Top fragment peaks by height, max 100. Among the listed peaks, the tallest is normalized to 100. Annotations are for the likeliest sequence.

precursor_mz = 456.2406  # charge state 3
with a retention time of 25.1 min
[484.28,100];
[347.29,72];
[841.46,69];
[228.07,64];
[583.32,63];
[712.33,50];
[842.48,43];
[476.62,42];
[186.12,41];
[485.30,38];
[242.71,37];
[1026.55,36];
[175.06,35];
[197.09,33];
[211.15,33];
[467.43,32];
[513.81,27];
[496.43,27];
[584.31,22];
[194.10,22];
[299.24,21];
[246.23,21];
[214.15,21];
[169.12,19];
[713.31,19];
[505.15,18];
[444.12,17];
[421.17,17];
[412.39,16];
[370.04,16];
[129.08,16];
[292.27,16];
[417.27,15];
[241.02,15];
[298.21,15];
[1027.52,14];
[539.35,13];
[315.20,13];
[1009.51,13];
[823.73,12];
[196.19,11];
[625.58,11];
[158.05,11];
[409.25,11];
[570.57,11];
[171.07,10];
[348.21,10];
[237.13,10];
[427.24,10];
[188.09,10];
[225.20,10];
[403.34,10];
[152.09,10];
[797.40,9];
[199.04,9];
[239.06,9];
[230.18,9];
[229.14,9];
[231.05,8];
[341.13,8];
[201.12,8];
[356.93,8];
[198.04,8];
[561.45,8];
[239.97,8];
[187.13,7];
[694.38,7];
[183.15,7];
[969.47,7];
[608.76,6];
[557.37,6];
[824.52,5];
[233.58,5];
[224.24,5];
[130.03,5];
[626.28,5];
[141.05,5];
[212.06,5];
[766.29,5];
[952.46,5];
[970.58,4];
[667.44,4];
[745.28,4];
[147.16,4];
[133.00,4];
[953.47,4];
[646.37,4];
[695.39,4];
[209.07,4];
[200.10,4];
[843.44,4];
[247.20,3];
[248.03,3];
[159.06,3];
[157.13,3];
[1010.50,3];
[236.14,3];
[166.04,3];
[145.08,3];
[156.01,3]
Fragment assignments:
175.06 → y_1
246.23 → y_2
347.29 → y_3
484.28 → y_4
242.71 → y_4++
583.32 → y_5
292.27 → y_5++
712.33 → y_6
356.93 → y_6++
841.46 → y_7
421.17 → y_7++
969.47 → y_8
1026.55 → y_9
513.81 → y_9++
570.57 → y_10++
228.07 → b_2
341.13 → b_3
157.13 → y_1-H2O
158.05 → y_1-NH3
211.15 → b_2-NH3
584.31 → y_5 iso1
713.31 → y_6 iso1
842.48 → y_7 iso1
970.58 → y_8 iso1
1027.52 → y_9 iso1
Sequence: VQLGQEEVHTAR, probability 0.99
Mods: none
Calculated mass: 1365.7001 Da
Explained intensity: 49%
Bonds covered: 10 of 11
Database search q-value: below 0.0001
From protein: Valine--tRNA ligase (valS, I7G5N8)
Residues: 669-680
Protein's organism: Mycolicibacterium smegmatis
Observed mass: 1365.700 Da
Order not fixed by the main ion series: V1-Q2

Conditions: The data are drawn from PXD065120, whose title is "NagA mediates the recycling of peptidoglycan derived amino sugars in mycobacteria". The biological material was derived from Mycolicibacterium smegmatis. Recorded for this sample: material: whole cells; medium: Middlebrook 7H9; time: mid-exponential phase (OD600 0.8); genotype: nagA deletion mutant. Protease: trypsin. MS instrument: Orbitrap Fusion. Fragment masses are of low resolution, good to about 0.5 m/z.